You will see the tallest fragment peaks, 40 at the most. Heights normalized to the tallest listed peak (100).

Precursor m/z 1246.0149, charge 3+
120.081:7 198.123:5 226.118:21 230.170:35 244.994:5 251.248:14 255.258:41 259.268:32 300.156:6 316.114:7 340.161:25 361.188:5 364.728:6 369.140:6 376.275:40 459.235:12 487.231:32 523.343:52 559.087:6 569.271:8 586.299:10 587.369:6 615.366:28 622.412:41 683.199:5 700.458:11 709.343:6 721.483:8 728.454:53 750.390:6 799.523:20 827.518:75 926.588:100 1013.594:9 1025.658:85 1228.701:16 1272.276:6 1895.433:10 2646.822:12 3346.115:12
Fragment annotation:
120.081	Imm-F
198.123	int. PQ-CO
226.118	int. PQ
230.170	whole tag
300.156	int. VAE
316.114	int. GEE
340.161	int. PQN
361.188	int. NFV
364.728	b4^2
376.275	y1
487.231	int. PQNF
523.343	y2
586.299	int. PQNFV
587.369	a3
615.366	b3
622.412	y3
700.458	a4
721.483	y4
728.454	b4
799.523	a5
827.518	b5
926.588	b6
1013.594	y6
1025.658	b7
Top candidate: (tmt)-K(lac)GQLVVVPQNFVVAEQAGEEEGLEYVVFK(tmt)
Reliability: 40%
Measured neutral mass: 3735.023 Da

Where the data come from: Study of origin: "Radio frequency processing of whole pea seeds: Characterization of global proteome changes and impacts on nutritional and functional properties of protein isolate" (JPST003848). Organism: Lathyrus oleraceus subsp. oleraceus. Recorded for this sample: material: seed protein isolate. For digestion, trypsin was used. Run on Q Exactive.